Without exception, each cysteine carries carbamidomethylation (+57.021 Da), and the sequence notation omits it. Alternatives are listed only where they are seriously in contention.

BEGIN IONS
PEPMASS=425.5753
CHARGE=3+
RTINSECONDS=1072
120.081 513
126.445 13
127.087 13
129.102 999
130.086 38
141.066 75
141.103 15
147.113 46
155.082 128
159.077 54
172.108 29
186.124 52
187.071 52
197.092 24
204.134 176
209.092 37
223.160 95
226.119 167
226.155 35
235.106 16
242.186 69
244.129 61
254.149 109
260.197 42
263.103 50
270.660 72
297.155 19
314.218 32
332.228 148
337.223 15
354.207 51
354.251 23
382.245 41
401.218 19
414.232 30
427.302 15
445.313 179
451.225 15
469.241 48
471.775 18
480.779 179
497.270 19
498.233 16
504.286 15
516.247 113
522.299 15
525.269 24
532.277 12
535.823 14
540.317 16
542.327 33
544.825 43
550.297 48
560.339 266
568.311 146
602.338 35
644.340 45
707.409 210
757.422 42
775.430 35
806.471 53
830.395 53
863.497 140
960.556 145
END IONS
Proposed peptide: ADKPGVFDLKGK 99%
PTMs: none
Formula: C58H95N15O17
Calculated monoisotopic mass: 1273.7030 Da
Precursor error: +0.8 ppm
Intensity explained: 89%
Bond coverage: 11 of 11
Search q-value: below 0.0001
Species: Sordaria macrospora
Precursor neutral mass: 1273.704 Da
Order taken from the database: none
Annotation: 120.08 imm(F); 127.09 internal PG-CO; 129.10 y1-H2O; 130.09 y1-NH3; 147.11 y1; 155.08 internal PG; 159.08 a2; 186.12 y2-H2O; 187.07 b2; 204.13 y2; 223.16 y4++; 226.12 b5-H2O++; 226.16 internal KP; 235.11 internal FD-CO; 242.19 internal LK; 244.13 internal DK; 254.15 internal PGV; 263.10 internal FD; 297.16 b3-H2O; 314.22 y3-H2O; 332.23 y3; 354.21 y6++; 382.25 internal KPGV; 401.22 internal PGVF; 414.23 internal DLKG; 427.30 y4-H2O; 445.31 y4; 451.23 b5-H2O; 469.24 b5; 471.78 y9-H2O++; 480.78 y9++; 516.25 internal PGVFD; 535.82 y10-H2O++; 540.32 a6; 542.33 y5-H2O; 544.83 y10++; 550.30 b6-H2O; 560.34 y5; 568.31 b6; 602.34 y11++; 707.41 y6; 806.47 y7; 830.40 b8; 863.50 y8; 960.56 y9

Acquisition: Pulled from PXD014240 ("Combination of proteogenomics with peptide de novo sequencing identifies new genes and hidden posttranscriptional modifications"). The material is from Sordaria macrospora. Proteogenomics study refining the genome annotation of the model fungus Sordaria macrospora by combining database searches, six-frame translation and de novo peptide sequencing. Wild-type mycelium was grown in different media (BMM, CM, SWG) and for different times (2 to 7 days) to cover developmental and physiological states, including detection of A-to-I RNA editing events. Experimental condition: strain: R19027 (wild type); genotype: wild type; genome: PRJNA391581; material: mycelium; time: 7 days; medium: BMM liquid medium; method: trypsin digestion, pH 8. The digesting enzyme was trypsin.